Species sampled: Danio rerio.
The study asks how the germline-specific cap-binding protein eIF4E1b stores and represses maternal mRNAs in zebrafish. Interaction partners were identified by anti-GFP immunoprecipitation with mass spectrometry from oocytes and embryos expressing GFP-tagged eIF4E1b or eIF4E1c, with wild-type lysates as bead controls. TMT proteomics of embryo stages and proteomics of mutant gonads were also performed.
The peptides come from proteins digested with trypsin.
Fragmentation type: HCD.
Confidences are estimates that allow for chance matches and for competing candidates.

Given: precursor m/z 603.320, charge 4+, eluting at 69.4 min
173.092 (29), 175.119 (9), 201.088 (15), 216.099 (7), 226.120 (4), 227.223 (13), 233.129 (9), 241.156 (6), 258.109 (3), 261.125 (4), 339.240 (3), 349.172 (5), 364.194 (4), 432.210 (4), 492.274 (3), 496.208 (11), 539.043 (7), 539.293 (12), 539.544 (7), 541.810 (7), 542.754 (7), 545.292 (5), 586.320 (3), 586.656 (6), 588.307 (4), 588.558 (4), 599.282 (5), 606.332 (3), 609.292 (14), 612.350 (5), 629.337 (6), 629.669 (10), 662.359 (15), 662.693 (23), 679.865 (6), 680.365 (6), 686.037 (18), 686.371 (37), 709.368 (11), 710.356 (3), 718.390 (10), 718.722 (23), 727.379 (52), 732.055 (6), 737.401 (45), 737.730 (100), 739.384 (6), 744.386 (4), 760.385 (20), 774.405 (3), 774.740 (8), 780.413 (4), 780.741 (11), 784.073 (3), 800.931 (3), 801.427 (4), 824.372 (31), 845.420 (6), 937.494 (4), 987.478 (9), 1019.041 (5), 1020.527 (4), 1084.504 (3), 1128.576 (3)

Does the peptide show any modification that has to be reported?
No, none.

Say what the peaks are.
{"175.12": "y1", "492.27": "y9++", "541.81": "y10++", "606.33": "y11++", "679.87": "y12++", "744.39": "y13++", "800.93": "y14++", "586.32": "y15+++", "629.34": "y16+++", "662.36": "y17+++", "686.04": "y18+++", "718.39": "y19+++", "539.04": "y19++++", "737.40": "y20+++", "780.41": "y21+++", "201.09": "b2", "258.11": "b3", "739.38": "y7-NH3", "173.09": "a2", "226.12": "int(GPA)", "539.29": "y19++++ isotope", "539.54": "y19++++ 2nd isotope", "586.66": "y15+++ isotope", "629.67": "y16+++ isotope", "662.69": "y17+++ isotope", "680.37": "y12++ isotope", "686.37": "y18+++ isotope", "718.72": "y19+++ isotope", "737.73": "y20+++ isotope", "780.74": "y21+++ isotope", "801.43": "y14++ isotope"}

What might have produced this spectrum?
AEGPAVERLEFEVQVGPRAAER, probability 99%
Probable second peptide in the scan: KPLSWDPYSQIM(ox)SDK/3 at m/z 604.29, with b3 339.24, y3 349.17, y4 496.21, y5 609.29, b5 612.35, b6 727.38, y9 1084.50